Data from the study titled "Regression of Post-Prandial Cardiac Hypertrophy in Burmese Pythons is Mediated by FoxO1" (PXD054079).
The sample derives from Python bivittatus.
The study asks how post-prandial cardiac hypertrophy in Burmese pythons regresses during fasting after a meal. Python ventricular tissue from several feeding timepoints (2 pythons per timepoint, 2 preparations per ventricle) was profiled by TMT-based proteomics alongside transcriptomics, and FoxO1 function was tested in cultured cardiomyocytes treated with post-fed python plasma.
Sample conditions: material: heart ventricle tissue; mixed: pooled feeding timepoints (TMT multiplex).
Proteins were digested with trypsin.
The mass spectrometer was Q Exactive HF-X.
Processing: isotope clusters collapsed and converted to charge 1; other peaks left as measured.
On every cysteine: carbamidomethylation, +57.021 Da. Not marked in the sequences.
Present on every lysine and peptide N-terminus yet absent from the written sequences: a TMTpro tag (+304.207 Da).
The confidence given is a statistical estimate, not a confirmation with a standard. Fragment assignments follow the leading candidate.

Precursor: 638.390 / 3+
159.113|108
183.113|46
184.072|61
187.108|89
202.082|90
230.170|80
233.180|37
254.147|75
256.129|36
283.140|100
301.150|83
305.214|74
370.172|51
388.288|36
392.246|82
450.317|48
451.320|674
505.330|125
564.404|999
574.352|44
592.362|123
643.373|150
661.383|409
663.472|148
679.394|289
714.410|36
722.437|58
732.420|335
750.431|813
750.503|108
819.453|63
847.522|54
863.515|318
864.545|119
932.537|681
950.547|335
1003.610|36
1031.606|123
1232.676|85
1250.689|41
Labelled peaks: {"y1": 451.32, "y2": 564.40, "y3": 663.47, "y4": 750.50, "y5": 864.55, "b1": 392.25, "b2": 505.33, "b3": 592.36, "b4": 679.39, "b5": 750.43, "b6": 863.52, "b7": 950.55, "b10": 1250.69, "y5-17": 847.52, "b3-18": 574.35, "b4-18": 661.38, "b5-18": 732.42, "b7-18": 932.54, "b8-18": 1031.61, "b10-18": 1232.68, "a5": 722.44, "internal SV-28": 159.11, "internal NS-18": 184.07, "internal SV": 187.11, "internal NS": 202.08, "internal SVN-18": 283.14, "internal SVN": 301.15, "intact tag": 305.21}
ID: SISSALSVNSVLK (confident)
Molecular formula: C72[13C]14H151N17[15N]4O26
Monoisotopic mass: 1912.1490 Da
Matched intensity: 90%
Cleavages seen: 12 of 12
Organism: Python bivittatus